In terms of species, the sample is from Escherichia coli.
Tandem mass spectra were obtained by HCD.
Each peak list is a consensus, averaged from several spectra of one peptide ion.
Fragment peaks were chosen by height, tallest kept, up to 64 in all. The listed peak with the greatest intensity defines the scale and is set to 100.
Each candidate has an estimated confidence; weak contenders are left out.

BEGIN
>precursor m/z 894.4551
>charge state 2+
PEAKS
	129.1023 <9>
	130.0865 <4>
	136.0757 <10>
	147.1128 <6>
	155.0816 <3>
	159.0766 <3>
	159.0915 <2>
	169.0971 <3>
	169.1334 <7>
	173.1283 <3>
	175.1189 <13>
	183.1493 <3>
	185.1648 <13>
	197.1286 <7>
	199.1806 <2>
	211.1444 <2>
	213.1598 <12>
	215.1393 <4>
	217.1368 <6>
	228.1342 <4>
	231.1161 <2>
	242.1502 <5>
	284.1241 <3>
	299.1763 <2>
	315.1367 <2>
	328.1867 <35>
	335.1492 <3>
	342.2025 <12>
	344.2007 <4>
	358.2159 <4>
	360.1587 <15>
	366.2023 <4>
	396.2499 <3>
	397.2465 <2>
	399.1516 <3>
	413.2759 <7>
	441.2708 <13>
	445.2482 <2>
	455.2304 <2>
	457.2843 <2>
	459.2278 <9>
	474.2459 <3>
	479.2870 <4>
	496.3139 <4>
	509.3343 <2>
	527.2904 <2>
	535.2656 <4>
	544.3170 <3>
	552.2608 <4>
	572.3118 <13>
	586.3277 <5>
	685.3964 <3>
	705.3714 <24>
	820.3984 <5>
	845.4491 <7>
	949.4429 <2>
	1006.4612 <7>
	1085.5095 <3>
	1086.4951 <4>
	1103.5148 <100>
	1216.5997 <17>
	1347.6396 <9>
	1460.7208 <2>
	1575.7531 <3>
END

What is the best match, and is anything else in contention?
VLDLMLPGEDGLSIC[Carbamidomethyl]R (confidence 0.99)

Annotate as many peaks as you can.
internal PG (155.0816); y1 (175.1189); internal LP-28 (183.1493); a2 (185.1648); internal LP (211.1444); b2 (213.1598); internal PGE (284.1241); b3 (328.1867); y2 (335.1492); internal LDL (342.2025); internal LML (358.2159); internal DLM (360.1587); internal PGED (399.1516); a4 (413.2759); b4 (441.2708); y4 (535.2656); a5 (544.3170); y10^2+ (552.2608); b5 (572.3118); b6 (685.3964); y6 (705.3714); y7 (820.3984); y8 (949.4429); y9 (1006.4612); y10-18 (1085.5095); y10-17 (1086.4951); y10 (1103.5148); y11 (1216.5997); y12 (1347.6396); y13 (1460.7208); y14 (1575.7531)